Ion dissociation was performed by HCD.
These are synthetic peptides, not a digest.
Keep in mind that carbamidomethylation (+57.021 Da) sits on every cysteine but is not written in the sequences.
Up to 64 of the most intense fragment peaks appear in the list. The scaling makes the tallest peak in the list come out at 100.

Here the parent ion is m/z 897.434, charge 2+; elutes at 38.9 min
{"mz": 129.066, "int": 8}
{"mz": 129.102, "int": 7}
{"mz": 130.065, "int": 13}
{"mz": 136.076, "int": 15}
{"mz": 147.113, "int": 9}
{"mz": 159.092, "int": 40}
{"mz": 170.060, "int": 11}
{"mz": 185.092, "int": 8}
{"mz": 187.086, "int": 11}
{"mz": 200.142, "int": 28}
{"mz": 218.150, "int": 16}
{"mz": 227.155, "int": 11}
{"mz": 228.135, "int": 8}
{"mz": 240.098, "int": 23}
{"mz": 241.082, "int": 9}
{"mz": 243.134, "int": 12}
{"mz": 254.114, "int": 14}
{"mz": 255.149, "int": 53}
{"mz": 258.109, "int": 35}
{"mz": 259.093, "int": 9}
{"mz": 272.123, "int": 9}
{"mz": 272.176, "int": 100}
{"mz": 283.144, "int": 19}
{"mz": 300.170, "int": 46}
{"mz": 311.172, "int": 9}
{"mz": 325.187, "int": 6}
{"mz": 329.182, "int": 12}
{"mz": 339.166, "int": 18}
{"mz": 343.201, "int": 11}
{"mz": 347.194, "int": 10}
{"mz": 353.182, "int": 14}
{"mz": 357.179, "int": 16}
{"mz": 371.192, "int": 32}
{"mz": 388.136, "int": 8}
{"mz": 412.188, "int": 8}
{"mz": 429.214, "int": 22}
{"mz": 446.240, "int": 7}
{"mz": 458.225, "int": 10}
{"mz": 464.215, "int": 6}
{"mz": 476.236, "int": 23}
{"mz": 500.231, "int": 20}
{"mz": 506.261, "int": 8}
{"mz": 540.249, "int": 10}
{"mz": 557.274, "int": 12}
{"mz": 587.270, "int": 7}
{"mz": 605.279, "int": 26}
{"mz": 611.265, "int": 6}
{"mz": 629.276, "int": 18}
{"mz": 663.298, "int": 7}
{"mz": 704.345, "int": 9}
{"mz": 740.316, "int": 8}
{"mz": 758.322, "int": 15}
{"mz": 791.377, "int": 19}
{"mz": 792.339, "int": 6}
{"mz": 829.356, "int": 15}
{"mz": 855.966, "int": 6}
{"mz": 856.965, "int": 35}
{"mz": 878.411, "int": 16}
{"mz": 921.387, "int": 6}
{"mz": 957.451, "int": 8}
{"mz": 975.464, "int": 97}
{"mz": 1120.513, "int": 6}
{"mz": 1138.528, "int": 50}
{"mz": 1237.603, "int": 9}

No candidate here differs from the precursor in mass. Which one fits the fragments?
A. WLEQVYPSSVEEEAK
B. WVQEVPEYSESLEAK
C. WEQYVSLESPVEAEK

A (WLEQVYPSSVEEEAK). Count the b and y ions that match: 14 for A, 3 for B and 3 for C.

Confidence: 99%
Fragment matches:
ion	m/z
y1-H2O	129.102
imm(Y)	136.076
y1	147.113
imm(W)	159.092
PS internal	185.092
y2	218.150
QV internal	228.135
EQ-H2O internal	240.098
EE-H2O internal	241.082
LE internal	243.134
PSS-H2O internal	254.114
EQ internal	258.109
EE internal	259.093
PSS internal	272.123
a2	272.176
b2	300.170
y3-H2O	329.182
EQV-H2O internal	339.166
y3	347.194
LEQ-H2O internal	353.182
EQV internal	357.179
LEQ internal	371.192
EEE internal	388.136
b3	429.214
y4-H2O	458.225
y4	476.236
b4-NH3	540.249
b4	557.274
y5-H2O	587.270
y5	605.279
PSSVEE internal	629.276
y6	704.345
y7	791.377
y8	878.411
y9-H2O	957.451
y9	975.464
y10-H2O	1120.513
y10	1138.528
y11	1237.603